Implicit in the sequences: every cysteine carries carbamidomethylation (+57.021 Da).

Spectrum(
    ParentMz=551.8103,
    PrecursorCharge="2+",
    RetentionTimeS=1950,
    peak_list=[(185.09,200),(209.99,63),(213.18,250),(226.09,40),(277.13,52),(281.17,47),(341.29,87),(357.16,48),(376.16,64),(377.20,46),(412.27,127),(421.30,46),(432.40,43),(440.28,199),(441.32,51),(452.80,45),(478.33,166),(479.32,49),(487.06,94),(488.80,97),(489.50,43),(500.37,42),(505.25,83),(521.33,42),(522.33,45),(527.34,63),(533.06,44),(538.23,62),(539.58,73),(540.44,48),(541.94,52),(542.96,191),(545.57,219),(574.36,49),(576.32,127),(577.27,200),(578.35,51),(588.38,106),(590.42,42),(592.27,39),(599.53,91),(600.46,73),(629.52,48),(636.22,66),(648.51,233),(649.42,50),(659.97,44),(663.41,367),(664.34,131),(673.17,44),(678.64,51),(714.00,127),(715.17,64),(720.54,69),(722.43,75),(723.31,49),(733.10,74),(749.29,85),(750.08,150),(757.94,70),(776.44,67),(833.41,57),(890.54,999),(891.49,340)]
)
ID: LVGGLSAEGTAK (99%)
Mods: none
Elemental formula: C47H83N13O17
Share of listed intensity explained: 48%
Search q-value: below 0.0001
Protein match: Nucleotide sugar dehydrogenase (H641_03702, U1GK67)
Location: 173-184
Organism: Cutibacterium granulosum
Measured neutral mass: 1101.606 Da
Residues the ladder does not order: L1-V2, G9-K12
Marked peaks:
m/z 185.09: a2
m/z 213.18: b2
m/z 376.16: y4
m/z 412.27: a5
m/z 440.28: b5
m/z 441.32: b5 isotope
m/z 505.25: y5
m/z 527.34: b6
m/z 542.96: parent-H2O++
m/z 576.32: y6
m/z 663.41: y7
m/z 664.34: y7 isotope
m/z 776.44: y8
m/z 833.41: y9
m/z 890.54: y10
m/z 891.49: y10 isotope

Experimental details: Material from Cutibacterium granulosum DSM 20700 was analysed. Peptides were produced with trypsin as the protease. MS instrument: Orbitrap Fusion Lumos | fragmentation: CID. MS2 resolution: low (0.5 m/z tolerance).